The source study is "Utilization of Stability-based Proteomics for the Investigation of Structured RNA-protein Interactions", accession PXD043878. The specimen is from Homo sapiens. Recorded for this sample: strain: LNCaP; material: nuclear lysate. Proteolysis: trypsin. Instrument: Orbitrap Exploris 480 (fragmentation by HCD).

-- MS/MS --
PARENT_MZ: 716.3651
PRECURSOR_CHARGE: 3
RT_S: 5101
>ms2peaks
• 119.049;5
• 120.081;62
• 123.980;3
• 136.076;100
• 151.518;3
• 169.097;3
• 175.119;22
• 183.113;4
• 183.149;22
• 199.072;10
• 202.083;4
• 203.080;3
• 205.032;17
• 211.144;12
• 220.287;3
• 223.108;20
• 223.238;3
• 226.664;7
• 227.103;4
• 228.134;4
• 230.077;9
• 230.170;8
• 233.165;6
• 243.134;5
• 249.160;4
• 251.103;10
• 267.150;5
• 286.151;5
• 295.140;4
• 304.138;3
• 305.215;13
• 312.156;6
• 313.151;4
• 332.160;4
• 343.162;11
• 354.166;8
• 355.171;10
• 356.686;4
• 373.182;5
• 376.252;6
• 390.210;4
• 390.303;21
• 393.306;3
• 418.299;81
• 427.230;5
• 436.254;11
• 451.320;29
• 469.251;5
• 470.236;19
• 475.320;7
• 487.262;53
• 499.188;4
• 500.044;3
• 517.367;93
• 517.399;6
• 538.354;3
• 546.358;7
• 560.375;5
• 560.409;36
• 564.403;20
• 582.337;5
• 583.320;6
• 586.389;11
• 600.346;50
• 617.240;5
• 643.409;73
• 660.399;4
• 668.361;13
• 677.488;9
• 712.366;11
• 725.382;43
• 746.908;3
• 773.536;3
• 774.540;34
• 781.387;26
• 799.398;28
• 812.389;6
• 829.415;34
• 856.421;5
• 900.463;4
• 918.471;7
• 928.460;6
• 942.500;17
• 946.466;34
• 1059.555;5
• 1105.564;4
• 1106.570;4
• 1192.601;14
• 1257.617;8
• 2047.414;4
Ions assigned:
175.119  y1
390.210  y3
487.262  y4
600.346  y5
829.415  y7
942.500  y8
1105.564  y9
1192.601  y10
418.299  b1
517.367  b2
668.361  b3
725.382  b4
856.421  b5
286.151  y2-NH3
373.182  y3-NH3
469.251  y4-H2O
470.236  y4-NH3
582.337  y5-H2O
583.320  y5-NH3
812.389  y7-NH3
390.303  a1
183.149  internal LP-CO
202.083  internal ND-CO
211.144  internal LP
223.108  internal SY-CO
228.134  internal LN
230.077  internal ND
251.103  internal SY
295.140  internal PSQ-H2O
313.151  internal PSQ
343.162  internal LND
136.076  immonium Y
305.215  intact tag
1106.570  y9 M+1
Peptide matches:
- (+304.21)-LVC(+47.98)GMVSYLNDLPSQR | 0.90
Error: +0.5 ppm
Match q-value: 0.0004
Protein match: Peroxisomal acyl-coenzyme A oxidase 1 (ACOX1, Q15067)
Protein positions: 447-462
Precursor neutral mass: 2146.073 Da
Order taken from the database: N10-D11, S14-Q15